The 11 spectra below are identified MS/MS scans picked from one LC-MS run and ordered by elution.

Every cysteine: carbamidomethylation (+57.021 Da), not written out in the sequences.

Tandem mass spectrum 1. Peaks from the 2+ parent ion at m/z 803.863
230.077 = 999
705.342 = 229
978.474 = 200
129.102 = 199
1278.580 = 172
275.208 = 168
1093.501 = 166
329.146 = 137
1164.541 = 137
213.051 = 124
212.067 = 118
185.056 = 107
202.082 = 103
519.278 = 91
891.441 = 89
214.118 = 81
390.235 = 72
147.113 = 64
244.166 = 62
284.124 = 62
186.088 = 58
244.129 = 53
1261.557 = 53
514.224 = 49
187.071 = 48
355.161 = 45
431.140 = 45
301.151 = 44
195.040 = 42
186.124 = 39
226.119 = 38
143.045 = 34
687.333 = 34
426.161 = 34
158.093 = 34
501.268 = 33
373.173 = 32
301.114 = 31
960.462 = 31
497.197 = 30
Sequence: DNVNADSSVGEEDKK [0.99]
PTMs: none
Fragment annotation: 129.102 [y1-H2O], 147.113 [y1], 158.093 [NA-CO internal], 186.088 [NA internal], 186.124 [NV-CO internal], 187.071 [AD internal], 202.082 [a2], 212.067 [b2-H2O], 213.051 [b2-NH3], 214.118 [NV internal], 230.077 [b2], 244.129 [DK internal], 275.208 [y2], 301.114 [NAD internal], 301.151 [a3], 329.146 [b3], 355.161 [EDK-H2O internal], 373.173 [EDK internal], 390.235 [y3], 426.161 [b4-NH3], 431.140 [GEED internal], 497.197 [b5-NH3], 501.268 [y4-H2O], 514.224 [b5], 519.278 [y4], 687.333 [y6-H2O], 705.342 [y6], 891.441 [y8], 960.462 [y9-H2O], 978.474 [y9], 1093.501 [y10], 1164.541 [y11], 1261.557 [y12-NH3], 1278.580 [y12]

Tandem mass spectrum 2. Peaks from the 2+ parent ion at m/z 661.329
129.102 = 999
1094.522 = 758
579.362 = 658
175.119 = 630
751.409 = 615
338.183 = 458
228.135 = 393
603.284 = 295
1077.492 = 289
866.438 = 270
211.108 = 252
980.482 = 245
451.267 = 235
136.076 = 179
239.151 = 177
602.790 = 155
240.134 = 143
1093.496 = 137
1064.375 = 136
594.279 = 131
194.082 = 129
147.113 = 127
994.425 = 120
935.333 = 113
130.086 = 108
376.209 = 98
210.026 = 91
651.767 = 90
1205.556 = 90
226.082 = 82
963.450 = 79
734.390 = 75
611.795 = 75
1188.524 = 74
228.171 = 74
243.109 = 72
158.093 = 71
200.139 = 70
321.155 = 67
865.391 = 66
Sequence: VQNNDGDKIYR [0.99]
PTMs: none
Fragment annotation: 136.076 [Y immonium], 158.093 [y1-NH3], 175.119 [y1], 200.139 [a2], 211.108 [b2-NH3], 228.135 [b2], 243.109 [QN internal], 321.155 [y2-NH3], 338.183 [y2], 376.209 [y6²⁺], 451.267 [y3], 579.362 [y4], 602.790 [y10-H2O²⁺], 603.284 [y10-NH3²⁺], 611.795 [y10²⁺], 734.390 [y6-NH3], 751.409 [y6], 866.438 [y7], 963.450 [y8-NH3], 980.482 [y8], 1077.492 [y9-NH3], 1094.522 [y9], 1205.556 [y10-NH3]

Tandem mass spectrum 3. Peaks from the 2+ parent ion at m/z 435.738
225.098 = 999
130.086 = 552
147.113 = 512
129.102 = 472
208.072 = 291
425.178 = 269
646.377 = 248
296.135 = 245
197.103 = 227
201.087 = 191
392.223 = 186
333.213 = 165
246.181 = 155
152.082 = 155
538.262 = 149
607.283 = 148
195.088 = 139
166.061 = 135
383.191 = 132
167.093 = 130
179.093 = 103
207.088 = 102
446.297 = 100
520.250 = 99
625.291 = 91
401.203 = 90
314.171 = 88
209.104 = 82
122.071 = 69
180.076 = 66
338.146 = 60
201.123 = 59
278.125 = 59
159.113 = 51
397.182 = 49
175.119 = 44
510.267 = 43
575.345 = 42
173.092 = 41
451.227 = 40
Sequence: SHAELSVK [0.99]
PTMs: none
Fragment annotation: 129.102 [y1-H2O], 130.086 [y1-NH3], 147.113 [y1], 173.092 [AE-CO internal], 197.103 [a2], 201.087 [AE internal], 201.123 [LS internal], 207.088 [b2-H2O], 209.104 [HA internal], 225.098 [b2], 246.181 [y2], 278.125 [b3-H2O], 296.135 [b3], 314.171 [AEL internal], 333.213 [y3], 338.146 [HAE internal], 392.223 [y7²⁺], 397.182 [a4], 401.203 [AELS internal], 425.178 [b4], 446.297 [y4], 451.227 [HAEL internal], 510.267 [a5], 520.250 [b5-H2O], 538.262 [b5], 575.345 [y5], 607.283 [b6-H2O], 625.291 [b6], 646.377 [y6]

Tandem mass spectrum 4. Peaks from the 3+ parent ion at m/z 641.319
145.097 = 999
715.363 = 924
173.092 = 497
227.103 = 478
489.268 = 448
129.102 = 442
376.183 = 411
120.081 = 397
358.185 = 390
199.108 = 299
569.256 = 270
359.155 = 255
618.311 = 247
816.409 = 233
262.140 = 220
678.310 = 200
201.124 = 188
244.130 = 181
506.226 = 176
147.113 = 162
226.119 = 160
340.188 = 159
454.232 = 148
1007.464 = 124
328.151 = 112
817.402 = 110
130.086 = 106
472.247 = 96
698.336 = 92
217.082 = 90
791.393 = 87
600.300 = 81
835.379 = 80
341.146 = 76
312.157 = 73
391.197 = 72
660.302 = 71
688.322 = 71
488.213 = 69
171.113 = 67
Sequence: TAFDKDISEVTPELNDK [0.99]
PTMs: none
Fragment annotation: 120.081 [F immonium], 129.102 [y1-H2O], 130.086 [y1-NH3], 145.097 [a2], 147.113 [y1], 171.113 [TP-CO internal], 173.092 [b2], 199.108 [TP internal], 201.124 [IS internal], 217.082 [SE internal], 227.103 [PE internal], 244.130 [y2-H2O], 262.140 [y2], 328.151 [TPE internal], 340.188 [PEL internal], 358.185 [y6²⁺], 359.155 [y3-NH3], 376.183 [y3], 391.197 [FDK internal], 454.232 [PELN internal], 489.268 [y4], 506.226 [FDKD internal], 569.256 [PELND internal], 600.300 [y5-H2O], 618.311 [y5], 660.302 [b6-H2O], 678.310 [b6], 698.336 [y6-NH3], 715.363 [y6], 791.393 [b7], 816.409 [y7], 1007.464 [b9]

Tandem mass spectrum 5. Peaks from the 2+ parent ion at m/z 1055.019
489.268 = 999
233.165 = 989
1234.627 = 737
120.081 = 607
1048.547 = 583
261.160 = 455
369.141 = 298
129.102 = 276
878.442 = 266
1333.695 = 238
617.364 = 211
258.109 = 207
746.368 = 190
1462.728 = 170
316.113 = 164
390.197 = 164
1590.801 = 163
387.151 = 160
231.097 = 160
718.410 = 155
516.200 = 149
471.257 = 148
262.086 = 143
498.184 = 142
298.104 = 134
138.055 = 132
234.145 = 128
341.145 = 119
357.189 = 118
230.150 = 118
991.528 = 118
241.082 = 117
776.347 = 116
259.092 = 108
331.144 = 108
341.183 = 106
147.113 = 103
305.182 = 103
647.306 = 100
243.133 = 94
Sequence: FIEEGAEVWGLCTKPSASK [0.99]
PTMs: only the fixed ones
Fragment annotation: 120.081 [F immonium], 129.102 [y1-H2O], 147.113 [y1], 230.150 [TK internal], 231.097 [EE-CO internal], 233.165 [a2], 234.145 [y2], 241.082 [EE-H2O internal], 243.133 [IE internal], 258.109 [EGA internal], 259.092 [EE internal], 261.160 [b2], 262.086 [CT internal], 298.104 [EEG-H2O internal], 305.182 [y3], 316.113 [EEG internal], 331.144 [GLC internal], 387.151 [EEGA internal], 471.257 [y5-H2O], 489.268 [y5], 617.364 [y6], 647.306 [b6], 718.410 [y7], 776.347 [b7], 878.442 [y8], 991.528 [y9], 1048.547 [y10], 1234.627 [y11], 1333.695 [y12], 1462.728 [y13], 1590.801 [y15]

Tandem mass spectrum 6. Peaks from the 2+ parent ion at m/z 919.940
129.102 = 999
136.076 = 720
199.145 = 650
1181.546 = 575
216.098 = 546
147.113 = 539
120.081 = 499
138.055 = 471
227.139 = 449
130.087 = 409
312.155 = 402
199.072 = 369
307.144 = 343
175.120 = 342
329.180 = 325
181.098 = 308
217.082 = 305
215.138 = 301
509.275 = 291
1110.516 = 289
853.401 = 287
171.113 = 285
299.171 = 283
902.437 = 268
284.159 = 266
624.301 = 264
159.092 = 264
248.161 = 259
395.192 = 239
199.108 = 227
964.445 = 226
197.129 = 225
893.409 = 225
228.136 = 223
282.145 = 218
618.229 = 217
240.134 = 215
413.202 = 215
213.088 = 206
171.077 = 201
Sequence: ESITNLAEQTQDNFTK [0.99]
PTMs: none
Fragment annotation: 120.081 [F immonium], 129.102 [y1-H2O], 130.087 [y1-NH3], 147.113 [y1], 199.072 [b2-H2O], 217.082 [b2], 248.161 [y2], 299.171 [NLA internal], 312.155 [b3-H2O], 329.180 [ITN internal], 413.202 [b4-H2O], 509.275 [y4], 624.301 [y5], 853.401 [y7], 964.445 [y8-NH3], 1110.516 [y9], 1181.546 [y10]

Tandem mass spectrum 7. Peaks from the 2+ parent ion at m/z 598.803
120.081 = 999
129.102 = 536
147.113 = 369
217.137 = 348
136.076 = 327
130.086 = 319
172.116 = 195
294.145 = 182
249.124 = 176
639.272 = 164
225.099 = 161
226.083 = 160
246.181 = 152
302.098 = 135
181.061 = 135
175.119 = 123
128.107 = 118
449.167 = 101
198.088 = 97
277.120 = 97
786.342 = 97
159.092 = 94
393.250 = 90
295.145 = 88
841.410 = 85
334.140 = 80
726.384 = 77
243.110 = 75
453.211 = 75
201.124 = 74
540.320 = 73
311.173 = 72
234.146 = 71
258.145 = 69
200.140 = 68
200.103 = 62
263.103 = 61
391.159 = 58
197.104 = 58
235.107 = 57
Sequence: QNIDADFFVK [0.99]
PTMs: none
Fragment annotation: 120.081 [F immonium], 129.102 [y1-H2O], 130.086 [y1-NH3], 147.113 [y1], 225.099 [b2-H2O], 226.083 [b2-NH3], 235.107 [DF-CO internal], 243.110 [b2], 246.181 [y2], 263.103 [DF internal], 295.145 [FF internal], 302.098 [DAD internal], 334.140 [ADF internal], 393.250 [y3], 449.167 [DADF internal], 453.211 [b4-H2O], 540.320 [y4], 639.272 [b6-H2O], 726.384 [y6], 786.342 [b7-H2O], 841.410 [y7]

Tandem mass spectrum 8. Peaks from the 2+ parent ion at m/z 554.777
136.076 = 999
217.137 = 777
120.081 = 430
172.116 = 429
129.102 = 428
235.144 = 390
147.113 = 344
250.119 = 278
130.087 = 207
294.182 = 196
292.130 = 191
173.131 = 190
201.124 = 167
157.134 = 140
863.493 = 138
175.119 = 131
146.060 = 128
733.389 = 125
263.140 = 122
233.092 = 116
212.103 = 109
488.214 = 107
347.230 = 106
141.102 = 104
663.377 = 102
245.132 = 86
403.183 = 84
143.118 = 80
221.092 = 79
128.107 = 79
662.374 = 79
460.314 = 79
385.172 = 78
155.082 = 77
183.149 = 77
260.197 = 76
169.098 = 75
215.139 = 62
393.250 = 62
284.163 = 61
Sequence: NYGYAFVFK [0.90]
PTMs: none
Fragment annotation: 120.081 [F immonium], 129.102 [y1-H2O], 130.087 [y1-NH3], 136.076 [Y immonium], 147.113 [y1], 250.119 [a2], 292.130 [GYA internal], 294.182 [y2], 393.250 [y3]

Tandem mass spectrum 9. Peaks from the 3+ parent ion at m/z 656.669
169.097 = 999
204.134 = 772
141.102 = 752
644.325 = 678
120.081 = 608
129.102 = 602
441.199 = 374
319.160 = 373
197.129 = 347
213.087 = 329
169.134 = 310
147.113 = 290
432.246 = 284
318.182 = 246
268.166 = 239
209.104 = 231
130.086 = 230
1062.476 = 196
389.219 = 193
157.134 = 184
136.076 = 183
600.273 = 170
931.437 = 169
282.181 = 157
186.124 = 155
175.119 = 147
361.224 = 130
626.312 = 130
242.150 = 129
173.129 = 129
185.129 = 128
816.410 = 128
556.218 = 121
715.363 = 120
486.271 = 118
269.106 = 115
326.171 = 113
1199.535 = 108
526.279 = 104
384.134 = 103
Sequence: VPAIGFIAHMDTAPDLDGK [0.99]
PTMs: none
Fragment annotation: 120.081 [F immonium], 129.102 [y1-H2O], 130.086 [y1-NH3], 141.102 [PA-CO internal], 147.113 [y1], 157.134 [AI-CO internal], 169.097 [PA internal], 169.134 [a2], 185.129 [AI internal], 186.124 [y2-H2O], 197.129 [b2], 204.134 [y2], 209.104 [AH internal], 213.087 [PD internal], 242.150 [AIG internal], 268.166 [b3], 269.106 [HM internal], 282.181 [PAI internal], 318.182 [IGF internal], 319.160 [y3], 326.171 [PDL internal], 384.134 [HMD internal], 389.219 [AIGF internal], 432.246 [y4], 441.199 [PDLD internal], 486.271 [PAIGF internal], 600.273 [y11²⁺], 626.312 [y6-H2O], 644.325 [y6], 715.363 [y7], 816.410 [y8], 931.437 [y9], 1062.476 [y10], 1199.535 [y11]

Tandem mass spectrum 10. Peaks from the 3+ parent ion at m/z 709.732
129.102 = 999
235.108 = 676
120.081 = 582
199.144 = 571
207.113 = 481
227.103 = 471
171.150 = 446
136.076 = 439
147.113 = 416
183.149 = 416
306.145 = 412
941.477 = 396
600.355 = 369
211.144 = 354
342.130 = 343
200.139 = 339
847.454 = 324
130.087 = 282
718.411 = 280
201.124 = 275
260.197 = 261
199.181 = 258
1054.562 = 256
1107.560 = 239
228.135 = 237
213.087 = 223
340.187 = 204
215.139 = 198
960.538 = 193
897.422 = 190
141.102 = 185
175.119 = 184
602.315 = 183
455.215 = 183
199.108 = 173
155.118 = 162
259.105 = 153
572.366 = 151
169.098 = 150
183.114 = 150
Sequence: KIMGGIPDEILIESSGNIIK [0.90]
PTMs: none
Fragment annotation: 129.102 [y1-H2O], 130.087 [y1-NH3], 147.113 [y1], 207.113 [b4-NH3²⁺], 228.135 [GGI internal], 259.105 [SGN internal], 260.197 [y2], 342.130 [PDE internal], 455.215 [IPDE internal], 600.355 [b6], 718.411 [y7], 847.454 [y8], 941.477 [b9], 960.538 [y9], 1054.562 [b10]

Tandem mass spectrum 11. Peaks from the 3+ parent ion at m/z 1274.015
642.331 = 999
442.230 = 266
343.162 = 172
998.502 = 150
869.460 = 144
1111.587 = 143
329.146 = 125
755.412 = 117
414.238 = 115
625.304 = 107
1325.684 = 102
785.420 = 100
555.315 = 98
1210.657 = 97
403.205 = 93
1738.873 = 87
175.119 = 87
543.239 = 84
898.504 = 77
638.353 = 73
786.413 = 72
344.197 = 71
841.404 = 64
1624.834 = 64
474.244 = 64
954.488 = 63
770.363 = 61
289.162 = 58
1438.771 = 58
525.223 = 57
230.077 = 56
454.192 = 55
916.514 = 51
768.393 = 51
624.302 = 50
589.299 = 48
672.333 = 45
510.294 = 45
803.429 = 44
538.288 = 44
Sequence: IDNVIFTIIPDSATAVQALVNGEIDVLENIPAANNR [0.99]
PTMs: none
Fragment annotation: 175.119 [y1], 230.077 [DN internal], 289.162 [y2], 329.146 [DNV internal], 343.162 [b3], 403.205 [y3], 414.238 [a4], 442.230 [b4], 474.244 [y4], 538.288 [b5-NH3], 543.239 [PDSATA internal], 555.315 [b5], 625.304 [y6-NH3], 642.331 [y6], 755.412 [y7], 785.420 [b7-H2O], 803.429 [b7], 869.460 [y8], 898.504 [b8-H2O], 916.514 [b8], 998.502 [y9], 1111.587 [y10], 1210.657 [y11], 1325.684 [y12], 1438.771 [y13], 1624.834 [y15], 1738.873 [y16]

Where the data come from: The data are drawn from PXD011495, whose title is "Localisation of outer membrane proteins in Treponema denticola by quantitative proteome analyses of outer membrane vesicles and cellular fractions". The sample was obtained from Treponema denticola ATCC 35405. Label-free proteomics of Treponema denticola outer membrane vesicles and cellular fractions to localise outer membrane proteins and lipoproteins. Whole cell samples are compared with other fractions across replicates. SDS-PAGE for 6 min, in-gel trypsin digestion, Orbitrap (Q Exactive) LC-MS/MS, label-free quantification with MaxQuant. Conditions of this sample: strain: ATCC 35405. The peptides result from digestion with trypsin. Recorded with HCD fragmentation (instrument: Q Exactive).